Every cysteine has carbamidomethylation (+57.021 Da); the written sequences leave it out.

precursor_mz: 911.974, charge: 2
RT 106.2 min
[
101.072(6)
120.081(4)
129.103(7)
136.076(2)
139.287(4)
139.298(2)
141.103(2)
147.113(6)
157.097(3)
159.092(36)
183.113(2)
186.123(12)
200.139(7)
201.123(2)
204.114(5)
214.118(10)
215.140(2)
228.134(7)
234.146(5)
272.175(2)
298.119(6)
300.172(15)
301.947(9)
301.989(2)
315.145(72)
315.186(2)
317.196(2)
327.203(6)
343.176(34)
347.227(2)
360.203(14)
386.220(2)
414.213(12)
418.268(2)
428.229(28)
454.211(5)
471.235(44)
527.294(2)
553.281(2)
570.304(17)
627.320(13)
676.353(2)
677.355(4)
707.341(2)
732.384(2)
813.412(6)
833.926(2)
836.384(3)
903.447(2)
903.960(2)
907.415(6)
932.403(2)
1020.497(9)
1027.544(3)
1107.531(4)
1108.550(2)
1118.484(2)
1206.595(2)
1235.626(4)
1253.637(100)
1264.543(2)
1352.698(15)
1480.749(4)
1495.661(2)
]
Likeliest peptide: [+43.0058]-LWQVPETLHEEALSK - 90%
Chemical formula: C82H127N21O26
Calculated mass: 1821.9261 Da
Bond coverage: 11 of 14
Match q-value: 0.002
Residues the ladder does not order: P5-E6, T7-L8
Ions assigned:
- immonium Q, 101.072
- a(1), 129.103
- y(1), 147.113
- b(1), 157.097
- immonium W, 159.092
- int(LS-18), 183.113
- int(QV-28), 200.139
- int(LS), 201.123
- int(TL), 215.140
- int(QV), 228.134
- y(2), 234.146
- int(WQ), 315.145
- a(2), 315.186
- b(2), 343.176
- y(3), 347.227
- int(WQV), 414.213
- y(4), 418.268
- b(3)-17, 454.211
- b(3), 471.235
- b(4)-17, 553.281
- b(4), 570.304
- y(11)^2+, 627.320
- y(6), 676.353
- y(7), 813.412
- y(14)^2+, 833.926
- prec-17^2+, 903.447
- y(9), 1027.544
- y(11)-18, 1235.626
- y(11), 1253.637
- y(12), 1352.698
- y(13), 1480.749

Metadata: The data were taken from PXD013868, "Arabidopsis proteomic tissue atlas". The sample was taken from Arabidopsis thaliana. Experimental condition: strain: Columbia-0; genotype: wild type. Digested with trypsin. Fragment spectra were generated by HCD and measured on Q Exactive HF.